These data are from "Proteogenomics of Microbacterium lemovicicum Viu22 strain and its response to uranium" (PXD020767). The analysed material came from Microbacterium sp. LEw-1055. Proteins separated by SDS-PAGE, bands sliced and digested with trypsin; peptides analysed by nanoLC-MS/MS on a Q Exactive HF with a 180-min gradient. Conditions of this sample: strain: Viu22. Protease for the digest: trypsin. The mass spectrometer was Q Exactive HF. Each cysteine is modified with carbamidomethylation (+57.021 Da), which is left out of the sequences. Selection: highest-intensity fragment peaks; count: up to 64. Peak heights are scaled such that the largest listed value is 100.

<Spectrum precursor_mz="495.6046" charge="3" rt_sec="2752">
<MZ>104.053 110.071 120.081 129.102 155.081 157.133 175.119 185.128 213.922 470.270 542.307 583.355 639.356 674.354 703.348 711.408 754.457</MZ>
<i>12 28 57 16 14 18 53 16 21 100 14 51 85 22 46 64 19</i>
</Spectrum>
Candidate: RALELQAPGVM[+15.9949]QR, fairly confident
Cleavages seen: 5 of 12
Measured neutral mass: 1483.792 Da
Fragment assignments:
- 104.053: imm(M)
- 155.081: int(PG)
- 157.133: int(AL-CO)
- 175.119: y(1)
- 185.128: int(AL)
- 470.270: b(4)
- 583.355: b(5)
- 639.356: y(6)-CH4SO
- 703.348: y(6)
- 711.408: b(6)